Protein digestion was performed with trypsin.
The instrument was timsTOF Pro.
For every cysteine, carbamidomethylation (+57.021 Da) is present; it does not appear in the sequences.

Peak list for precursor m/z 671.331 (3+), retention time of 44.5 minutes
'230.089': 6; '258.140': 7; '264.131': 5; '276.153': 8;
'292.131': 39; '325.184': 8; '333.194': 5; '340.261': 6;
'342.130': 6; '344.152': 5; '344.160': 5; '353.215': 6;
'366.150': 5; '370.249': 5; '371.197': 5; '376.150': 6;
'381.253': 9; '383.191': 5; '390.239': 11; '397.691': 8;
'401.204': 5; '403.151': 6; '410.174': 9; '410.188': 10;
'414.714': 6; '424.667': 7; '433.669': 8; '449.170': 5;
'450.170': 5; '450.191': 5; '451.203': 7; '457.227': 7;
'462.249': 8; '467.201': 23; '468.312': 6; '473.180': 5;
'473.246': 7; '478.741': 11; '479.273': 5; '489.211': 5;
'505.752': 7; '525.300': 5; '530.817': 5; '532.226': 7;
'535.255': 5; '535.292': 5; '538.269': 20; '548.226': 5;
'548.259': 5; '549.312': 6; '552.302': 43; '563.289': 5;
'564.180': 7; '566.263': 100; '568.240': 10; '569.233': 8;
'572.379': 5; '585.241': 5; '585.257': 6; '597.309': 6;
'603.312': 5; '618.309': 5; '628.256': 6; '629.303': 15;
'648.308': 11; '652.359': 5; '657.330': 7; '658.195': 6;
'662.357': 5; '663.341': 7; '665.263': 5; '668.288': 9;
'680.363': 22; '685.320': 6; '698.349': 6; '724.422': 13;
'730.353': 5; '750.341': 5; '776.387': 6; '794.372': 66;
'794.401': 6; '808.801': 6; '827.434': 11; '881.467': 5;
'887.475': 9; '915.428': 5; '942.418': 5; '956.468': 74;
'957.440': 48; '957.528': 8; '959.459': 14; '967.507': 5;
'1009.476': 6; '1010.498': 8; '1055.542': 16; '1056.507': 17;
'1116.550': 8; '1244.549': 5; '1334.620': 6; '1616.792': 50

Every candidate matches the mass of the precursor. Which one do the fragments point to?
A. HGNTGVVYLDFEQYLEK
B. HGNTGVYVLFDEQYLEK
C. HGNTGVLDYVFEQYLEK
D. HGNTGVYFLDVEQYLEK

The peptide is HGNTGVLDYVFEQYLEK (C).

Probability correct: 0.99
Fragment matches: 276.153 y2 | 552.302 y4 | 680.363 y5 | 956.468 y7 | 478.741 y7^2+ | 1055.542 y8 | 410.174 b4 | 467.201 b5 | 566.263 b6 | 794.372 b8 | 397.691 b8^2+ | 957.440 b9 | 1056.507 b10 | 258.140 y2-H2O | 662.357 y5-H2O | 663.341 y5-NH3 | 450.170 b5-NH3 | 548.259 b6-H2O | 538.269 a6 | 264.131 internal-QY-CO | 292.131 internal-QY | 568.240 internal-FEQY